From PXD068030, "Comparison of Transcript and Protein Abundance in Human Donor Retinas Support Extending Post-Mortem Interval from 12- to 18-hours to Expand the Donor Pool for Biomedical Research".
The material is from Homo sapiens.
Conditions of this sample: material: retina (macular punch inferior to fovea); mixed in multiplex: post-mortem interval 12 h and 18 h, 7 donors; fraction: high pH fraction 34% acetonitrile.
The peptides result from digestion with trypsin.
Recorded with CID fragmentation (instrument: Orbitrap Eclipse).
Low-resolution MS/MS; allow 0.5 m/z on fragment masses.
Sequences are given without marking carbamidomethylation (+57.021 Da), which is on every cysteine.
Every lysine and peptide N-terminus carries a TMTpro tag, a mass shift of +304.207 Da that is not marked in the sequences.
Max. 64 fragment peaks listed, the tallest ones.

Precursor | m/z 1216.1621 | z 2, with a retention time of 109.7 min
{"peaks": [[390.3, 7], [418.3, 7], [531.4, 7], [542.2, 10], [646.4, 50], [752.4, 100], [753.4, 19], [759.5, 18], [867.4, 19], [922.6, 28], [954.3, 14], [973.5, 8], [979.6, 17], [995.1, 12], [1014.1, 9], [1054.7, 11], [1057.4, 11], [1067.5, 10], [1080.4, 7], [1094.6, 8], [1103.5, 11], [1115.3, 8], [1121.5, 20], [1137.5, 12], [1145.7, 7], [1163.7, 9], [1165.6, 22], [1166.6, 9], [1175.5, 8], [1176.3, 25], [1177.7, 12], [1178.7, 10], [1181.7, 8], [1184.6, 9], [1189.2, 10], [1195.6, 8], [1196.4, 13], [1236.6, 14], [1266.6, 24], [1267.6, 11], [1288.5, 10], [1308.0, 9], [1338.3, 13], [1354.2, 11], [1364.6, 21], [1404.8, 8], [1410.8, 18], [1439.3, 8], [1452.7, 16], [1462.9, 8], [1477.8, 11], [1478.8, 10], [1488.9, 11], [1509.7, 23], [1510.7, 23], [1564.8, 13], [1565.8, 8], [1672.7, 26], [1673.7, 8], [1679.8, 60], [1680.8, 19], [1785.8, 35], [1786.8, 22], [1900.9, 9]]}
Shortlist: {"LLDLYGWAQLSDTYVTLR": 0.99}
Mods: only the fixed ones | Mass error: -0.9 ppm | Cleavages seen: 12 of 17 | Taxon: Homo sapiens | Precursor neutral mass: 2430.310 Da | Residues the ladder does not order: T13-R18
Ions assigned: a1 390.3 | b1 418.3 | b2 531.4 | b3 646.4 | y6 752.4 | y6+i 753.4 | b4 759.5 | y7 867.4 | b5 922.6 | y8 954.3 | b6 979.6 | y9 1067.5 | a7 1137.5 | b7 1165.6 | b7+i 1166.6 | y10-H2O 1177.7 | y10-H2O+i 1178.7 | y10 1195.6 | b8 1236.6 | y11 1266.6 | y11+i 1267.6 | b9 1364.6 | y12 1452.7 | b10 1477.8 | b10+i 1478.8 | y13 1509.7 | y13+i 1510.7 | b11 1564.8 | b11+i 1565.8 | y14 1672.7 | y14+i 1673.7 | b12 1679.8 | b12+i 1680.8 | y15 1785.8 | y15+i 1786.8 | y16 1900.9